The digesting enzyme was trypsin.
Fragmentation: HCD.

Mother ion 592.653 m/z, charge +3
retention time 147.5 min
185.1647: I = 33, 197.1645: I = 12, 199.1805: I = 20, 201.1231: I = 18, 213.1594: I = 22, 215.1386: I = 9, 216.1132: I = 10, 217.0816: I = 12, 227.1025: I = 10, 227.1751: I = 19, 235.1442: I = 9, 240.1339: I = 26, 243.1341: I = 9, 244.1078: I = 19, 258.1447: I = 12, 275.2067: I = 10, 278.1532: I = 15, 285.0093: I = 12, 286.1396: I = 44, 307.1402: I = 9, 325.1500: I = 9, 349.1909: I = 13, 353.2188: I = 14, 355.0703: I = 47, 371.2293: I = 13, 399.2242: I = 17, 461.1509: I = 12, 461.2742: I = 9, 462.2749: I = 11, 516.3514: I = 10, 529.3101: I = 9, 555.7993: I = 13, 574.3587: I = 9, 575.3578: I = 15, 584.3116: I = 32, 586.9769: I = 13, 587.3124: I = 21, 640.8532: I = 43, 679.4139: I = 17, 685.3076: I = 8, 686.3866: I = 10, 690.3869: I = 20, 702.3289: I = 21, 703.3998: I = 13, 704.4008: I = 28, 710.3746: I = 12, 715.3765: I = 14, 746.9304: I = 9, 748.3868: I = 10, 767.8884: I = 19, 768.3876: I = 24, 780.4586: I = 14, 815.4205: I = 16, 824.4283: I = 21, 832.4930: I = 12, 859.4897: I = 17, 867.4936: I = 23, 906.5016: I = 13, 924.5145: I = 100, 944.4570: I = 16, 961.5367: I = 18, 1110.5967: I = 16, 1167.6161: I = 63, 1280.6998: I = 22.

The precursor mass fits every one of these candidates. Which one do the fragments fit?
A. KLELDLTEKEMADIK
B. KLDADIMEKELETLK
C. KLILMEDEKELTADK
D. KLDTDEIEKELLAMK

Answer: D

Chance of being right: 99%
Peak assignments:
y2+ 278.1532
y3+ 349.1909
internal IEK-H2O 353.2188
internal IEK 371.2293
internal DTDE 461.1509
y4+ 462.2749
y5+ 575.3578
p-NH3+++ 586.9769
p-NH3+++ isotope 587.3124
b6-NH3+ 685.3076
y6-H2O+ 686.3866
b6+ 702.3289
y6+ 704.4008
y12++ 710.3746
y13++ 767.8884
y13++ isotope 768.3876
b7+ 815.4205
y14++ 824.4283
y7+ 832.4930
b8+ 944.4570
y8+ 961.5367
Likely interfering peptide: GDLLVLGWGSTYGAIKK, 3+, precursor 593.33. Ions: y2+ 275.2067, b3+ 286.1396, b4+ 399.2242, y5+ 516.3514, y6+ 679.4139, y7+ 780.4586, y8+ 867.4936, y9+ 924.5145, y10+ 1110.5967, y11+ 1167.6161, y12+ 1280.6998